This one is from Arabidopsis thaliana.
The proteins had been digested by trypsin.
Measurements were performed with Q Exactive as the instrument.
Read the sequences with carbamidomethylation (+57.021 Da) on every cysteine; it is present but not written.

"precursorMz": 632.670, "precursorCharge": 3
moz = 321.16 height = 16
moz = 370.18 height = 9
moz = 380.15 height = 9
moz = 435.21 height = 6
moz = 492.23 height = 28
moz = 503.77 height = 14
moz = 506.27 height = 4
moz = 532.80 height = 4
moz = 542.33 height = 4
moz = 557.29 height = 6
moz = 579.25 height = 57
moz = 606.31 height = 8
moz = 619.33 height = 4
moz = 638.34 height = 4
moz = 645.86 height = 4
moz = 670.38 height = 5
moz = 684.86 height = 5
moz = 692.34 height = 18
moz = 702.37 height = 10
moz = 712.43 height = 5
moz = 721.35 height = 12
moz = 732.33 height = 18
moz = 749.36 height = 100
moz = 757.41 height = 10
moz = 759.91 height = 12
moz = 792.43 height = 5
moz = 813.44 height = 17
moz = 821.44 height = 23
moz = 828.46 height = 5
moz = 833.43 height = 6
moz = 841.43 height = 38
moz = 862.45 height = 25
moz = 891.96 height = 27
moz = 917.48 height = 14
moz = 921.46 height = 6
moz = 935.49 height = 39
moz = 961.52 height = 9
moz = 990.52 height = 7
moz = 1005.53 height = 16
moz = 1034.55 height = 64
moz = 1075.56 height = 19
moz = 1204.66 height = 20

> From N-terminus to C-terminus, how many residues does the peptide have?
17 residues.

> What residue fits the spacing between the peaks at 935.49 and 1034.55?
The gap amounts to 99.06; the matching residue is valine (V) at residue mass 99.07.

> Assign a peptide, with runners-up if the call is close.
ITYDLSKNVIGLSGNK[Methyl]C
Assignment confidence: 90%
Could also be: none found

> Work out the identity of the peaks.
321.16: y2
435.21: y3
492.23: y4
579.25: y5
692.34: y6
749.36: y7
862.45: y8
961.52: y9
1075.56: y10
645.86: y12++
759.91: y14++
841.43: y15++
891.96: y16++
606.31: b5
821.44: b7
935.49: b8
1034.55: b9
1204.66: b11
732.33: y7-NH3
917.48: b8-H2O

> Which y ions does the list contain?
y2, y3, y4, y5, y6, y7, y8, y9, y10, y12, y14, y15 and y16.